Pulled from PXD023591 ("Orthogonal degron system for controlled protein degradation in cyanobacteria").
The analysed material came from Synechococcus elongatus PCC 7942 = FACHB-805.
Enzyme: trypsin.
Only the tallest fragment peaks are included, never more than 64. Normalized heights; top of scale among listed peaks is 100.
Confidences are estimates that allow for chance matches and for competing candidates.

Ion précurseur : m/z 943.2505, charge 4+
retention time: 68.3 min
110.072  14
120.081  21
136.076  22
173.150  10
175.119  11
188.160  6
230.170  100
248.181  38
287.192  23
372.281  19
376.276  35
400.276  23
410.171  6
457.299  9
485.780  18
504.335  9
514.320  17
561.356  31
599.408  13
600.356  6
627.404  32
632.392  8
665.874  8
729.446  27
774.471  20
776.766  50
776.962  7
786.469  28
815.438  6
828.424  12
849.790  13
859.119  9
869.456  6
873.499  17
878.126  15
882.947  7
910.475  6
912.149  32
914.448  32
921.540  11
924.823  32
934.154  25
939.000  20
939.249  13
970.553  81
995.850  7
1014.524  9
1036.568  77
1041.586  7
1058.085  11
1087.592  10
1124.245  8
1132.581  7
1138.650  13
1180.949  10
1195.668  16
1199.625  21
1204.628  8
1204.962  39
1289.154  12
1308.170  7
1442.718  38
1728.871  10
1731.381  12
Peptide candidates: {"[TMT6plex]-GIGGIFFDYQDGRGDLYNK[TMT6plex]GPAPSGPAGQK[TMT6plex]": "99%"}
Chemical formula: C162[13C]12H264N41[15N]3O49
Calculated mass: 3768.9832 Da
Error: -2.7 ppm
Intensity explained: 79%
Bonds covered: 24 of 29
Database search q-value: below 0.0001
Observed mass: 3768.973 Da
Order not fixed by the main ion series: Q10-D11, G12-R13, G14-D15, L16-N18
Identified fragments:
110.072  14 unknown
120.081  21 imm(F)
136.076  22 imm(Y)
173.150  10 unknown
175.119  11 unknown
188.160  6 unknown
230.170  100 intact tag
248.181  38 unknown
287.192  23 b1
372.281  19 a2
376.276  35 y1
400.276  23 b2
410.171  6 internal FFD
457.299  9 b3
485.780  18 y8++
504.335  9 y2
514.320  17 b4
561.356  31 y3
599.408  13 a5
600.356  6 unknown
627.404  32 b5
632.392  8 y4
665.874  8 unknown
729.446  27 y5
774.471  20 b6
776.766  50 y19+++
776.962  7 y12++
786.469  28 y6
815.438  6 unknown
828.424  12 b13++
849.790  13 unknown
859.119  9 b19+++
869.456  6 unknown
873.499  17 y7
878.126  15 b20+++
882.947  7 unknown
910.475  6 b21+++
912.149  32 y22+++
914.448  32 b15++
921.540  11 b7
924.823  32 unknown
934.154  25 b22+++
939.000  20 precursor-NH3++++
939.249  13 precursor-NH3++++ iso1
970.553  81 y8
995.850  7 unknown
1014.524  9 b25+++
1036.568  77 b8
1041.586  7 y9
1058.085  11 y17++
1087.592  10 unknown
1124.245  8 y28+++
1132.581  7 unknown
1138.650  13 y10
1180.949  10 unknown
1195.668  16 y11
1199.625  21 b9
1204.628  8 unknown
1204.962  39 unknown
1289.154  12 unknown
1308.170  7 b20-NH3++
1442.718  38 b11
1728.871  10 unknown
1731.381  12 unknown